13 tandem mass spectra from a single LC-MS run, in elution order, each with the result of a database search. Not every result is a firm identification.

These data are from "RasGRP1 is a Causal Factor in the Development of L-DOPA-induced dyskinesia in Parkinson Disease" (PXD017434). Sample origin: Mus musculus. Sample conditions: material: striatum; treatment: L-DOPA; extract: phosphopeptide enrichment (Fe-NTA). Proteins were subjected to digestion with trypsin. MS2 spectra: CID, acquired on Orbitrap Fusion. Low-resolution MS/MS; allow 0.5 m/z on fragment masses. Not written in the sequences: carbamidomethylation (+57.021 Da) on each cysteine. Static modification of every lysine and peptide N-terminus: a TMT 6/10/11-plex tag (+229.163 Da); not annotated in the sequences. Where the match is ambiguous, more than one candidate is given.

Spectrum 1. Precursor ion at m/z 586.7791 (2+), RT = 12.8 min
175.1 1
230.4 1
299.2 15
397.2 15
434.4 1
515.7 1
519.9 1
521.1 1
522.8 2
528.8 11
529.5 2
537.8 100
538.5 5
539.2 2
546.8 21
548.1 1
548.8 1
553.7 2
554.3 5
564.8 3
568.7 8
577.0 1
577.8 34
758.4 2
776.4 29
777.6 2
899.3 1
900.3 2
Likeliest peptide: S(ph)PTGSTASR - 99%
Mods: phosphorylation on S1; Molecular formula: C41[13C]4H79N13[15N]O20P
Peaks accounted for:
y8 776.4
b1 397.2
b4-H3PO4 554.3
precursor-H3PO4 2+ 537.8
precursor-H2O 2+ 577.8
y8 iso1 777.6

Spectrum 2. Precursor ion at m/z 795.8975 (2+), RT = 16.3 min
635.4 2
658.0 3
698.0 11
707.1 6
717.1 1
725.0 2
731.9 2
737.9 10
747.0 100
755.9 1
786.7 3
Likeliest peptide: SS(ph)KDTSTGGGR - 25% / S(ph)SKDTSTGGGR - 20% / SSKDTS(ph)TGGGR - 5%
Same sequence; the site is what is uncertain.
Peaks accounted for for the leading candidate:
y7 635.4
precursor-H3PO4 2+ 747.0

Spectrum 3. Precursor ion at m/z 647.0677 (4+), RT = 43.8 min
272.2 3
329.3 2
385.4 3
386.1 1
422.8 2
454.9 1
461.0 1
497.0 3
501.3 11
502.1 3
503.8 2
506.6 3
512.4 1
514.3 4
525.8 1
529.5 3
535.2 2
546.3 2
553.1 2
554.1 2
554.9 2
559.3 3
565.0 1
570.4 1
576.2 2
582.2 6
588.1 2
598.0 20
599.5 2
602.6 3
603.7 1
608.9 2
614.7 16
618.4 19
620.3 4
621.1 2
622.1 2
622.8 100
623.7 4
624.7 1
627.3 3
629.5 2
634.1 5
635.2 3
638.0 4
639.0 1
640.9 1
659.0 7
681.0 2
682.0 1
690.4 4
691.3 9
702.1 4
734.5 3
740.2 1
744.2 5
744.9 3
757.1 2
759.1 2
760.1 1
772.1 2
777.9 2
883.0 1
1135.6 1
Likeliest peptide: KQGGGDHQIHSAS(ph)DDEIPR - 60% / KQGGGDHQIHS(ph)ASDDEIPR - 40%
Same sequence; the site is what is uncertain.
Peaks accounted for for the leading candidate:
y2 272.2
y3 385.4
y4 514.3
y5 629.5
y9 2+ 535.2
b6 2+ 501.3
b9 2+ 690.4
b13 3+ 614.7
b15 3+ 691.3
y10-H3PO4 2+ 554.9
y17-H2O 3+ 618.4
precursor-H3PO4 4+ 622.8

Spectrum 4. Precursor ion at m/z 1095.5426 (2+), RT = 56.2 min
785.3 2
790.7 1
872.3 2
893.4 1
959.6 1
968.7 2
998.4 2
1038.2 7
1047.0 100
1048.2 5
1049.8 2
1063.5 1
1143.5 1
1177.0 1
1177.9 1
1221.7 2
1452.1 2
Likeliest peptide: VES(ph)EESGDEEGKK - 65% / VESEES(ph)GDEEGKK - 25%
Same sequence; the site is what is uncertain.
Peaks accounted for for the leading candidate:
b5-H3PO4 785.3
b6-H3PO4 872.3
precursor-H3PO4 2+ 1047.0

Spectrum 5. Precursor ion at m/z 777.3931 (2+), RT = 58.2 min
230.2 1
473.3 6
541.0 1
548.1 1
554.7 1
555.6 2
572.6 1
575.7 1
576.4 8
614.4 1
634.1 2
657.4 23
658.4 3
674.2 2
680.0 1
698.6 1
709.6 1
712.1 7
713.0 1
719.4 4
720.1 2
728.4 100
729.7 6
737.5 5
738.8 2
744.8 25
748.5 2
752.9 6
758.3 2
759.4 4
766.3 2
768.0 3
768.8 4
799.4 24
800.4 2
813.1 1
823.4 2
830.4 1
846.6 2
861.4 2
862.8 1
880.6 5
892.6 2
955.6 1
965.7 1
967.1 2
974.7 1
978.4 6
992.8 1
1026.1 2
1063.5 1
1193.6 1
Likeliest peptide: MSQPGS(ph)PSPK - 45% / MSQPGSPS(ph)PK - 40%
Same sequence; the site is what is uncertain.
Peaks accounted for for the leading candidate:
y2 473.3
y4 657.4
y7 978.4
b3 576.4
y7-H3PO4 880.6
b6-H3PO4 799.4
precursor-H3PO4 2+ 728.4
y4 iso1 658.4
b6-H3PO4 iso1 800.4

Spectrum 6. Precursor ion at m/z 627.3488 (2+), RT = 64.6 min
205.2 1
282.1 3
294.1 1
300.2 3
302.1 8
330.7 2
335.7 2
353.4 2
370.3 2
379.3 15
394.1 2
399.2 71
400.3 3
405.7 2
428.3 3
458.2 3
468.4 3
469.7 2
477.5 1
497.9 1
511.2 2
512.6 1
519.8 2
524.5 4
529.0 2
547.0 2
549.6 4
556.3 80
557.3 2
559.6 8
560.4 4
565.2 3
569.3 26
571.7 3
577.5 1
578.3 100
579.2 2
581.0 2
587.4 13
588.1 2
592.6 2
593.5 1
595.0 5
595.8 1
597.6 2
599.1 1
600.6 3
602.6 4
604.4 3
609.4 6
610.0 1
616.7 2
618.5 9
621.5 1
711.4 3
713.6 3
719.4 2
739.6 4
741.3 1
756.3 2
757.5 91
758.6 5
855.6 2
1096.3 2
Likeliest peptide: KTS(ph)PPSV - 70% / KT(ph)SPPSV - 25%
Same sequence; the site is what is uncertain.
Peaks accounted for for the leading candidate:
y3 302.1
y4 399.2
b1 587.4
b3 855.6
y6-H3PO4 569.3
b3-H3PO4 757.5
b6-H3PO4 2+ 519.8
precursor-H3PO4 2+ 578.3
precursor-H2O 2+ 618.5
y4 iso1 400.3
b3-H3PO4 iso1 758.6

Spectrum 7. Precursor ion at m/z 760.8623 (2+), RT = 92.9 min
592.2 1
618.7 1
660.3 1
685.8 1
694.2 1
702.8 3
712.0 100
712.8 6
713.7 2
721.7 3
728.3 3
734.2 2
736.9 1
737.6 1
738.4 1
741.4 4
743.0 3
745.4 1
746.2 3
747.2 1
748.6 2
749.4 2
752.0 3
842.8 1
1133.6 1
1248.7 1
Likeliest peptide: YSTIS(ph)LQEDR - 55% / YS(ph)TISLQEDR - 25% / YST(ph)ISLQEDR - 15%
Same sequence; the site is what is uncertain.
Peaks accounted for for the leading candidate:
b8-H3PO4 1133.6
b9-H3PO4 1248.7
precursor-H3PO4 2+ 712.0
precursor-H2O 2+ 752.0

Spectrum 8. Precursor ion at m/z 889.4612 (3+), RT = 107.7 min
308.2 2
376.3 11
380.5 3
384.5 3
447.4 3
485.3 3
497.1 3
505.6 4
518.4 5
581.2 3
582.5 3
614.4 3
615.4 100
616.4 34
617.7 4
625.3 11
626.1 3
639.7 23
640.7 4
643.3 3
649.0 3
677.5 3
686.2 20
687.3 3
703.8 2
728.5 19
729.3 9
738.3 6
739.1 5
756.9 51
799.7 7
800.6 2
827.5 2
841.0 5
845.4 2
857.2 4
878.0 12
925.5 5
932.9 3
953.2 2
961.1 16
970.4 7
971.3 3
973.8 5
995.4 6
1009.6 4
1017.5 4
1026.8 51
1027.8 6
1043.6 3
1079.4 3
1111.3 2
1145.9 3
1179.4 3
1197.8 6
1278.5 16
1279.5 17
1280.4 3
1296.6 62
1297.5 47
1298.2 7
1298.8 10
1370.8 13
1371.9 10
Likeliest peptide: AT(ph)PATEESTVPATQSSALPAAK - 65% / ATPAT(ph)EESTVPATQSSALPAAK - 20% / ATPATEES(ph)TVPATQSSALPAAK - 15%
Same sequence; the site is what is uncertain.
Peaks accounted for for the leading candidate:
y1 376.3
y2 447.4
y3 518.4
y4 615.4
y4 2+ 308.2
y5 728.5
y12 1370.8
y12 2+ 686.2
b10 1296.6
b18 2+ 1026.8
b10-H2O 1278.5
b10-NH3 1279.5
b16-H2O 2+ 925.5
b17-H2O 2+ 961.1
b18-H2O 2+ 1017.5
y4 iso1 616.4
y5 iso1 729.3
b10-NH3 iso1 1280.4
b10 iso1 1297.5
y12 iso1 1371.9

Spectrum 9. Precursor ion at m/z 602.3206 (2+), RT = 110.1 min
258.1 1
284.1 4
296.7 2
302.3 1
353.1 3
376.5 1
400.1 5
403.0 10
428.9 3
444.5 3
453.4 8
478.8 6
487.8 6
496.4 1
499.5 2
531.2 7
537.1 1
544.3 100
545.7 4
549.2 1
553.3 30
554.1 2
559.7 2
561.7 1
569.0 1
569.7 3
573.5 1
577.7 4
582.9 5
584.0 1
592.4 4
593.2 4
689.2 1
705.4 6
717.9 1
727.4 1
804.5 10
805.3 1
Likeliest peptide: GPAHLVTS(ph)L - 75% / GPAHLVT(ph)SL - 20%
Same sequence; the site is what is uncertain.
Peaks accounted for for the leading candidate:
y3 400.1
b4 592.4
b5 705.4
b6 804.5
b6 2+ 403.0
b8-H3PO4 2+ 487.8
precursor-H3PO4 2+ 553.3
precursor-H2O 2+ 593.2
b6 iso1 805.3

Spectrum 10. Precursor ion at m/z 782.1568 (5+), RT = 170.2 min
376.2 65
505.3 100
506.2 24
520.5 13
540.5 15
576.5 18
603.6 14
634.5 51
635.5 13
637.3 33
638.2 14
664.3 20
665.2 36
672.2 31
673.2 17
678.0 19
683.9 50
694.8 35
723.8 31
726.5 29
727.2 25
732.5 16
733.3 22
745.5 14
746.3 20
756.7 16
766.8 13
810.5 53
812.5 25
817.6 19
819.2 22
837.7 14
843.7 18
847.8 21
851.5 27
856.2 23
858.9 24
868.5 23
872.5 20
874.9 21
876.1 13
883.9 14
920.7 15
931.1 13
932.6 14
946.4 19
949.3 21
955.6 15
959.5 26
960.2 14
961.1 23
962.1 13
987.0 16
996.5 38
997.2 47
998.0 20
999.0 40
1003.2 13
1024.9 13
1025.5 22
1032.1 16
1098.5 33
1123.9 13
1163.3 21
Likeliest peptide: QGVDDIEKFEDEGAGFEESSETGDY(ph)EEK - 55% / QGVDDIEKFEDEGAGFEESSET(ph)GDYEEK - 15% / QGVDDIEKFEDEGAGFEESS(ph)ETGDYEEK - 15% / QGVDDIEKFEDEGAGFEES(ph)SETGDYEEK - 15%
Same sequence; the site is what is uncertain.
Peaks accounted for for the leading candidate:
y1 376.2
y2 505.3
y3 634.5
y9 2+ 683.9
b8 2+ 672.2
b10 2+ 810.5
b12 2+ 932.6
b13 2+ 961.1
b14 2+ 996.5
b16 2+ 1098.5
b17 2+ 1163.3
y2 iso1 506.2
y3 iso1 635.5

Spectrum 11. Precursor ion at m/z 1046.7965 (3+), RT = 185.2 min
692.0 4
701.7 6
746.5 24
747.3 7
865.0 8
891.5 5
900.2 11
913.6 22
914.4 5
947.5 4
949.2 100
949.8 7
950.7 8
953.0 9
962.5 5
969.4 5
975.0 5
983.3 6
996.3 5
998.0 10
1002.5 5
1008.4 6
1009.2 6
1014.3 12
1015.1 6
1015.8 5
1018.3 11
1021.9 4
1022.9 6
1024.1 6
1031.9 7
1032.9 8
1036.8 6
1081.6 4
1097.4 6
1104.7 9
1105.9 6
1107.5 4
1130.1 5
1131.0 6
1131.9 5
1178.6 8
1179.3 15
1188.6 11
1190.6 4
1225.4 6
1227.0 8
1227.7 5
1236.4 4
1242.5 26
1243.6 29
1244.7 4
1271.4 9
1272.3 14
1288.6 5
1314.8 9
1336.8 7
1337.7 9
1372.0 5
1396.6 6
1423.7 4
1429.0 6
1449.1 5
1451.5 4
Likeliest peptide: EKEPAEGNESS(ph)EAPS(ph)PVNAMNSFV - 45% / EKEPAEGNES(ph)SEAPS(ph)PVNAMNSFV - 40%
Same sequence; the site is what is uncertain.
Peaks accounted for for the leading candidate:
y11 1242.5
b12 2+ 913.6
b13 2+ 949.2
b14 2+ 998.0
b17 2+ 1179.3
b19 2+ 1271.4
b13-H3PO4 2+ 900.2
precursor-H3PO4 3+ 1014.3

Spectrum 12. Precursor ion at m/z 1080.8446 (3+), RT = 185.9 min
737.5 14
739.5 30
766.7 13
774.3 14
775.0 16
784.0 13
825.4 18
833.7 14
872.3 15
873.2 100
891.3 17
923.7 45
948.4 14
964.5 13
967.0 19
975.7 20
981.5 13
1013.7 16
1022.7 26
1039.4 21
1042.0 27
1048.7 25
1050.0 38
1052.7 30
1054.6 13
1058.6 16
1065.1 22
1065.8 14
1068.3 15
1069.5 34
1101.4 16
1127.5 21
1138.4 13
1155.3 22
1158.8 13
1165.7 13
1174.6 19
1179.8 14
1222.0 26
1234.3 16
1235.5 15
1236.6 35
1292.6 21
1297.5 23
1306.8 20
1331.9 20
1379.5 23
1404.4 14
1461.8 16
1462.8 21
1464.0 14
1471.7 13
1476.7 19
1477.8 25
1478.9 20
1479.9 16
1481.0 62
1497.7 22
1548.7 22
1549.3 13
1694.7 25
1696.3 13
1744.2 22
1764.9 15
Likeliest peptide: AEAESGLGS(ph)PTSTPVAPEALSSEMSELGAR - 40% / AEAES(ph)GLGSPTSTPVAPEALSSEMSELGAR - 10%
Same sequence; the site is what is uncertain.
Peaks accounted for for the leading candidate:
y13 1379.5
y14 1476.7
y21 2+ 1065.8
y24 2+ 1234.3
b13 1497.7
b16 1764.9
b19-H2O 2+ 1022.7
b20-H3PO4 2+ 1039.4
b6 or y15 2+ 774.3

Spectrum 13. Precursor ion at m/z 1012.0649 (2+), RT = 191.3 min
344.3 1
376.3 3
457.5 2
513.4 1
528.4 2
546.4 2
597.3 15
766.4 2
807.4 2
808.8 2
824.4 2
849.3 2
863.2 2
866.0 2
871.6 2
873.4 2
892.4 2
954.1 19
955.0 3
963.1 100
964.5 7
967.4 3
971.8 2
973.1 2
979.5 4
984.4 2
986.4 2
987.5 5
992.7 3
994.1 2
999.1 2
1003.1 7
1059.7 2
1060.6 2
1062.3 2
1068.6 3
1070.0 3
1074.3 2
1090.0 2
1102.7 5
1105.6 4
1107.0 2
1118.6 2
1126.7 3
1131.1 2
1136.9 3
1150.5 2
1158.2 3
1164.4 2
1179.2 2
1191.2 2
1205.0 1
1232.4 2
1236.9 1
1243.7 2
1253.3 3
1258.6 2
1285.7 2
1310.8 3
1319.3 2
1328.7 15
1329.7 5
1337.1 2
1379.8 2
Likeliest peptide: NLAS(ph)PEGTLATLGLK - 98%
Mods: phosphorylation on S4; Molecular formula: C81[13C]8H154N19[15N]2O29P
Peaks accounted for:
y1 376.3
y9 1102.7
y11 1328.7
y11-H2O 1310.8
b4-H3PO4 597.3
b8-NH3 1062.3
b12-H3PO4 1379.8
precursor-H3PO4 2+ 963.1
precursor-H2O 2+ 1003.1
y11 iso1 1329.7